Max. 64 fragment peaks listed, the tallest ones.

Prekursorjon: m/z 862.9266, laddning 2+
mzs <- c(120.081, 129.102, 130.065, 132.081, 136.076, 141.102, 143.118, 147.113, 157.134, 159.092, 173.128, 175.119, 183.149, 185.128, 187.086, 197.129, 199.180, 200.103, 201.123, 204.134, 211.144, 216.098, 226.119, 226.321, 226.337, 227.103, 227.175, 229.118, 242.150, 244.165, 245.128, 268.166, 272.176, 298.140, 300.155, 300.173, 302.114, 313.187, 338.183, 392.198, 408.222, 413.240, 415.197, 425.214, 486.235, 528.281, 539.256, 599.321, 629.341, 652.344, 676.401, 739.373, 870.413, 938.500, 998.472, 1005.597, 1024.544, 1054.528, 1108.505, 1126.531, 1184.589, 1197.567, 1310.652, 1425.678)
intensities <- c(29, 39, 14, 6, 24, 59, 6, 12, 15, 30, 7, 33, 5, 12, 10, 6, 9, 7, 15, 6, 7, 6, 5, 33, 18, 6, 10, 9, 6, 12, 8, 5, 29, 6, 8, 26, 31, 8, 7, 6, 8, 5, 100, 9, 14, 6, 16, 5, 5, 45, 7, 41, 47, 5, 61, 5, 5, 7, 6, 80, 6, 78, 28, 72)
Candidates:
- IWDLAQQMSLNSYR (0.99)
Share of listed intensity explained: 69%; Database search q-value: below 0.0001; Source protein: Methylosome protein WDR77 (Wdr77, Q4QR85); Residues: 151-164; Taxon: Rattus norvegicus; Measured neutral mass: 1723.839 Da
Fragment annotation:
175.12 y1
338.18 y2
425.21 y3
539.26 y4
652.34 y5
739.37 y6
870.41 y7
998.47 y8
1126.53 y9
1197.57 y10
1310.65 y11
1425.68 y12
300.17 b2
415.20 b3
528.28 b4
599.32 b5
272.18 a2
157.13 int. LA-CO
173.13 int. SL-CO
185.13 int. LA
200.10 int. AQ
201.12 int. SL
229.12 int. DL
300.16 int. DLA
302.11 int. WD
313.19 int. LAQ
486.24 int. WDLA
136.08 Y immonium
159.09 W immonium

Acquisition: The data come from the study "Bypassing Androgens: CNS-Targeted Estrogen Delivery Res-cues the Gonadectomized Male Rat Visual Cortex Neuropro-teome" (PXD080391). The analysed material came from Rattus norvegicus. Conditions of this sample: strain: Brown Norway; material: visual cortex; treatment: orchiectomy. Peptides were generated by digestion with trypsin. Instrument: Orbitrap Exploris 480.